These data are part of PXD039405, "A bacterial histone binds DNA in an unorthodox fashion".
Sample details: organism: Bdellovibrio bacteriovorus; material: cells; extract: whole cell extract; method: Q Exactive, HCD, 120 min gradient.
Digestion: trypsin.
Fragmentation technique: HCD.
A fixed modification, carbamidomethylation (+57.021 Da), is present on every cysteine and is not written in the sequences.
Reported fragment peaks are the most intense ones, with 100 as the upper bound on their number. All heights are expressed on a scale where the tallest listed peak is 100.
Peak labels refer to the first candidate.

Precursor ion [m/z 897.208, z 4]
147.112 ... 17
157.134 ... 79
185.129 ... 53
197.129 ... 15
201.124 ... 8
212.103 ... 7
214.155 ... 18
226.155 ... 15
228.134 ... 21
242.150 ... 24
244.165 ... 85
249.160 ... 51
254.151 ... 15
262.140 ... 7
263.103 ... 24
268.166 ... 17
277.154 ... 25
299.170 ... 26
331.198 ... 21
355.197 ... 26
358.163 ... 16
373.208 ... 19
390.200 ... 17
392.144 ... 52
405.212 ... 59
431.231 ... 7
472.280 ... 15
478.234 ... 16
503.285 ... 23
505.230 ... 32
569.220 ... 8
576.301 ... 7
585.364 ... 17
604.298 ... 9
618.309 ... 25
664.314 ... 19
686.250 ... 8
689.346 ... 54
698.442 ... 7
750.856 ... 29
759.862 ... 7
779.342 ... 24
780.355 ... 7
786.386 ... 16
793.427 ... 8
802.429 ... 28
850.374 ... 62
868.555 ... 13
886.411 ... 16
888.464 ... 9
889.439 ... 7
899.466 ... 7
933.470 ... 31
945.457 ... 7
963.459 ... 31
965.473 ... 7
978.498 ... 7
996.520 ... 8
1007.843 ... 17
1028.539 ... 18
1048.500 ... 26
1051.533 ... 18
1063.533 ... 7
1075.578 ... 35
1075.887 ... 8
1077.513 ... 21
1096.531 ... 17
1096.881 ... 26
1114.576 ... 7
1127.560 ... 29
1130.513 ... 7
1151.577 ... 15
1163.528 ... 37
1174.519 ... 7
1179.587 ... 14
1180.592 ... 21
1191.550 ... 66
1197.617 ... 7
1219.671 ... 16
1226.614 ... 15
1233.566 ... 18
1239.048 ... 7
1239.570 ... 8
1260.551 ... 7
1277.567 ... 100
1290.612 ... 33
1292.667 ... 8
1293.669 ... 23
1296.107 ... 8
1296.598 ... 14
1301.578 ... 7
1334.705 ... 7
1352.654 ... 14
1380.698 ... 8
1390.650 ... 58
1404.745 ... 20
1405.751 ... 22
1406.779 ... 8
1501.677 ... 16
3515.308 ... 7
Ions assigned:
147.112: y1
244.165: y2
373.208: y3
472.280: y4
585.364: y5
698.442: y6
868.555: y8
1219.671: y11
1404.745: y13
185.129: b2
299.170: b3
963.459: b27 3+
226.155: y2-H2O
355.197: y3-H2O
157.134: a2
254.151: PVG internal
268.166: PGL internal
431.231: PGLY internal
1405.751: y13 M+1
Likeliest peptide: ALNPGLYVYHCATAPVGM[Oxidation]HIANGMYGLILVEPK
Estimated probability: 90%
Also possible: -
Molecular formula: C163H253N41O44S3 | Monoisotopic mass: 3584.7982 Da | Bond coverage: 11 of 32 | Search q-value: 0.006 | Neutral mass: 3584.803 Da | Order not shown by the fragments: A1-L2, P4-I20, A21-N22, G23-Y25, G26-L27
Likely also present: YLQINDDMIADLQDK, 2+, precursor 897.93. Ions: y2 262.140, b2 277.154, y3 390.200, b3 405.212, y4 503.285, y5 618.309, y6 689.346, y7 802.429, y8 933.470, y9 1048.500, y10 1163.528, y11 1277.567, y12 1390.650